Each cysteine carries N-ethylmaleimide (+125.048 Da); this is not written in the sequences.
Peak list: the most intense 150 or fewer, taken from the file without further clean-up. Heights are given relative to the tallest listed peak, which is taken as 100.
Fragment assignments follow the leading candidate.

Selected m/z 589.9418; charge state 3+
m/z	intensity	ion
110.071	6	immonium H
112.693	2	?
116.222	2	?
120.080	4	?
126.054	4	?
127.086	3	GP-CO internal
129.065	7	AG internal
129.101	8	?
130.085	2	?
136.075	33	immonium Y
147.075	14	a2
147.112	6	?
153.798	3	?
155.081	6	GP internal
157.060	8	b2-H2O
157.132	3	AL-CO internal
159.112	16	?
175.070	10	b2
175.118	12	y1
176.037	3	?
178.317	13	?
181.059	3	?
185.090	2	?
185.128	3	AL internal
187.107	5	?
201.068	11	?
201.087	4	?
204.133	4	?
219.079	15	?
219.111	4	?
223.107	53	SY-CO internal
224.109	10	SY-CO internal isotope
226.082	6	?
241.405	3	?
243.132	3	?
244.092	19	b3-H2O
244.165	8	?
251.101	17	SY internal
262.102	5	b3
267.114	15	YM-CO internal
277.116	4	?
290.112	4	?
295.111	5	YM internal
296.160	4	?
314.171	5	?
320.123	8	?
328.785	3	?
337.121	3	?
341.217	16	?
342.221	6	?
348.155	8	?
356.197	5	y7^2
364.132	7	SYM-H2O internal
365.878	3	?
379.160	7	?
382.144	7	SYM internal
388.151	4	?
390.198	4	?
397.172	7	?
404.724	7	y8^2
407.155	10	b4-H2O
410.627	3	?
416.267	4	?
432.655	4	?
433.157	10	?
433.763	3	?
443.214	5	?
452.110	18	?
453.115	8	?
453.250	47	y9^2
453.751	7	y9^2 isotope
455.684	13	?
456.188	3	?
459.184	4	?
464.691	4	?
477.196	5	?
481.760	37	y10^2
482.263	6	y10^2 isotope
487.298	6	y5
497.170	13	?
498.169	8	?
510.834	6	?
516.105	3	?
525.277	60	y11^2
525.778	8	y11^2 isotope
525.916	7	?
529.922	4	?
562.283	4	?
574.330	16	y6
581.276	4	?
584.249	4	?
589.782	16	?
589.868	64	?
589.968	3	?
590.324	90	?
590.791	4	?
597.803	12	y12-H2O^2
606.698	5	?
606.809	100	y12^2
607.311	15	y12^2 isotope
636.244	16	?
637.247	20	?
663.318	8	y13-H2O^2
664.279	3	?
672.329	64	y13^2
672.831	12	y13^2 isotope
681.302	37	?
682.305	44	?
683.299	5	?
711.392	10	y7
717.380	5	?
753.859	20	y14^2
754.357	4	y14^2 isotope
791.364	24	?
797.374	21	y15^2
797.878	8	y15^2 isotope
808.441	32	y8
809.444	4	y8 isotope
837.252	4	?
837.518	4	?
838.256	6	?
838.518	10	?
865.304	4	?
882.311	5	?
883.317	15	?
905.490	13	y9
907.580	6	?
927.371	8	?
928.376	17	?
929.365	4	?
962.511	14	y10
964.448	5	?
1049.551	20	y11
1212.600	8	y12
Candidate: SSSYMYSGPPHSAGALR
How sure: confident
Other contenders: -
PTMs: none | Formula: C76H114N22O25S | Theoretical neutral mass: 1766.8046 Da | Error: -0.6 ppm | Explained intensity: 51% | Cleavages seen: 12 of 16 | Observed mass: 1766.804 Da | Residues the ladder does not order: A13-L16

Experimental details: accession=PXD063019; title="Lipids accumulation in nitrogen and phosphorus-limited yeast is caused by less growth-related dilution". Species listed for the study: Yarrowia lipolytica and Rhodotorula toruloides. Experimental condition: strain: IFO0880; material: cells; method: label-free data-dependent acquisition, Orbitrap Fusion Lumos. The peptides come from proteins digested with trypsin. The fragmentation method was HCD.